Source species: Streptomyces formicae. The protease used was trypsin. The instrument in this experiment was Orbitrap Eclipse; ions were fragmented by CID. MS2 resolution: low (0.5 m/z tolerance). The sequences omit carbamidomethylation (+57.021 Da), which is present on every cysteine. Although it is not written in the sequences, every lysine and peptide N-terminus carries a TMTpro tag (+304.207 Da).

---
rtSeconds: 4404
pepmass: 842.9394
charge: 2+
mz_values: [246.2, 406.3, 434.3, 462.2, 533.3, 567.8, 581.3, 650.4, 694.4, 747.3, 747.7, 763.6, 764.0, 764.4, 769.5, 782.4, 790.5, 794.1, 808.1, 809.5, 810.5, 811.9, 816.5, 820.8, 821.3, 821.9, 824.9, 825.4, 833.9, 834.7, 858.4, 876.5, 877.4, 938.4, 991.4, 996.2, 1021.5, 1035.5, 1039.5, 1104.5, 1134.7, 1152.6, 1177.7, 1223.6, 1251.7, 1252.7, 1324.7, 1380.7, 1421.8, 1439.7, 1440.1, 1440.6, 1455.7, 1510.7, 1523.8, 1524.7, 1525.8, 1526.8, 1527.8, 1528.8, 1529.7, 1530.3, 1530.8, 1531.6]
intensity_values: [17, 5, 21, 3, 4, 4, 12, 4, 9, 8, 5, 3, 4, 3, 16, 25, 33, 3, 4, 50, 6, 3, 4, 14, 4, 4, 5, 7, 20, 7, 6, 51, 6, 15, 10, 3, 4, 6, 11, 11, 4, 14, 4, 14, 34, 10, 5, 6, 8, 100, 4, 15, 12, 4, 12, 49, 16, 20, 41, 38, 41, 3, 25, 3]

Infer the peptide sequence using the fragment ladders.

Precursor m/z 842.9394 at 2+ works out to 1683.864 Da neutral mass.

y series | from C-terminus | start H2O + H+ (19.018):
y2 246.2: +227.2 = tentatively A + R, or L/I + N, or Q + V, order unknown
y4 462.2: +216.0 = tentatively D + T, or E + S, order unknown
y5 533.3: +71.1 = A
y7 747.3: +214.0 = tentatively D + V, or L/I + T, order unknown
y8 876.5: +129.2 = E
y9 991.4: +114.9 = D
y10 1104.5: +113.1 = L/I
y11 1251.7: +147.2 = F
Remaining mass between the last y ion and MH+: 433.2 = E with the terminal +304.21

b series, N-terminal end first, starting from the mass of a proton (1.007):
b1 434.3: +433.3 = E with the terminal +304.21
b2 581.3: +147.0 = F
b3 694.4: +113.1 = L/I
b4 809.5: +115.1 = D
b5 938.4: +128.9 = E
b6 1039.5: +101.1 = T
b7 1152.6: +113.1 = L/I
b8 1223.6: +71.0 = A
b9 1324.7: +101.1 = T
b10 1439.7: +115.0 = D
b11 1510.7: +71.0 = A
Interval from the last b ion to the full peptide (MH+ less H2O): 156.2 = R

For the matched peptide, EFLDETLATDAR, the calculated mass is 1683.864 Da. Note that the steps do not separate L from I.

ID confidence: firm
Explained peaks: y2+ 246.2, a1+ 406.3, b1+ 434.3, y4+ 462.2, y5+ 533.3, b2+ 581.3, b3+ 694.4, y7+ 747.3, b4+ 809.5, b4+ iso1 810.5, prec-H2O++ 833.9, y8-H2O+ 858.4, y8+ 876.5, y8+ iso1 877.4, b5+ 938.4, y9+ 991.4, b6-H2O+ 1021.5, b6+ 1039.5, y10+ 1104.5, b7-H2O+ 1134.7, b7+ 1152.6, b8+ 1223.6, y11+ 1251.7, y11+ iso1 1252.7, b9+ 1324.7, b10-H2O+ 1421.8, b10+ 1439.7, b11+ 1510.7